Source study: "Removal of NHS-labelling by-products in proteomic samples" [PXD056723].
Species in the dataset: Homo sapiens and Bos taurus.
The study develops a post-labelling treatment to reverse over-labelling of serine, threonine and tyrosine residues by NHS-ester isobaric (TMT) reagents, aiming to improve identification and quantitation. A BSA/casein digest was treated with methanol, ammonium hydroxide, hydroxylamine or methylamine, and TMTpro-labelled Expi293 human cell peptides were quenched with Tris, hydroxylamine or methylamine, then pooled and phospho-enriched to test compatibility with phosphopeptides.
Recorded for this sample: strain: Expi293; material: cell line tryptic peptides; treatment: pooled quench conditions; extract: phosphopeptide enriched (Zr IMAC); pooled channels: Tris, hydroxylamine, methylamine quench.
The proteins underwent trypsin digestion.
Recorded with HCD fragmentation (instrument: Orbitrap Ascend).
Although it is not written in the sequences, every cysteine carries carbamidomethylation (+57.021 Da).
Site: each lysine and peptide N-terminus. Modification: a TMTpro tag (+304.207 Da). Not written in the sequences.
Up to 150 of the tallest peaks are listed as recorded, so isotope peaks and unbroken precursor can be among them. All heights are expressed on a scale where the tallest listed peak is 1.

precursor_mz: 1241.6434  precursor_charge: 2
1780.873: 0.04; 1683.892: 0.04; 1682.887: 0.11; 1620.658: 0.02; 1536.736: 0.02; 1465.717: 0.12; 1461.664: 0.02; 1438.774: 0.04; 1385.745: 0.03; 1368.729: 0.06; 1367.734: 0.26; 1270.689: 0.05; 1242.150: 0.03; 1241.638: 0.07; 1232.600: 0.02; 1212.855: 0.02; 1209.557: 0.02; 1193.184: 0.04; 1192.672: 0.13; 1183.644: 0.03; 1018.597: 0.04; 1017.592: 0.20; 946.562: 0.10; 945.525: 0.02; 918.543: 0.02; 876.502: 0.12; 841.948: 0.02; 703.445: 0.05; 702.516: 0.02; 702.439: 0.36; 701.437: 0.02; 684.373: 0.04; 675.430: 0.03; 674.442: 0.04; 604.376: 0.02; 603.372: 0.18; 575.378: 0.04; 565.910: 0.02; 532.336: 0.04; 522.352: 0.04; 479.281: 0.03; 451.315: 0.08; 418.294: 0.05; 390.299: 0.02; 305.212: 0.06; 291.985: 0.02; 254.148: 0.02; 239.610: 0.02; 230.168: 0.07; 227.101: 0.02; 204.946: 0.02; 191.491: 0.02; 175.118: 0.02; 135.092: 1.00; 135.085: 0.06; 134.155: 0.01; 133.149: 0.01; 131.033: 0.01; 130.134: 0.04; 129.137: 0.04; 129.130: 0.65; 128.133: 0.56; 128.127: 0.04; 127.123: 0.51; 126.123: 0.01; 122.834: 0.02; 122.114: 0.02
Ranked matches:
1) LGGAVPFAPPEVS[Phospho]PEQAK, 90%
Mods: phosphorylation on S13
Formula: C98[13C]14H179N22[15N]4O34P
Theoretical neutral mass: 2481.3166 Da
Taxon: Homo sapiens
Precursor neutral mass: 2481.272 Da
Order taken from the database: P6-F7, P9-S13, P14-Q16
Fragment ions:
m/z 126.123: tag reporter
m/z 127.123: tag reporter
m/z 128.127: tag reporter
m/z 128.133: tag reporter
m/z 129.130: tag reporter
m/z 129.137: tag reporter
m/z 130.134: tag reporter
m/z 133.149: tag reporter
m/z 134.155: tag reporter
m/z 227.101: internal PE
m/z 305.212: whole tag
m/z 390.299: a1
m/z 418.294: b1
m/z 451.315: y1
m/z 522.352: y2
m/z 532.336: b3
m/z 575.378: a4
m/z 603.372: b4
m/z 604.376: b4+i
m/z 674.442: a5
m/z 684.373: y10-H3PO4^2
m/z 702.439: b5
m/z 703.445: b5+i
m/z 841.948: y13-H3PO4^2
m/z 876.502: y5
m/z 945.525: y6-H3PO4
m/z 946.562: b7
m/z 1017.592: b8
m/z 1018.597: b8+i
m/z 1192.672: precursor-H3PO4^2
m/z 1193.184: precursor-H3PO4^2+i
m/z 1270.689: y9-H3PO4
m/z 1367.734: y10-H3PO4
m/z 1368.729: y10-H3PO4+i
m/z 1438.774: y11-H3PO4
m/z 1465.717: y10
m/z 1536.736: y11
m/z 1682.887: y13-H3PO4
m/z 1683.892: y13-H3PO4+i
m/z 1780.873: y13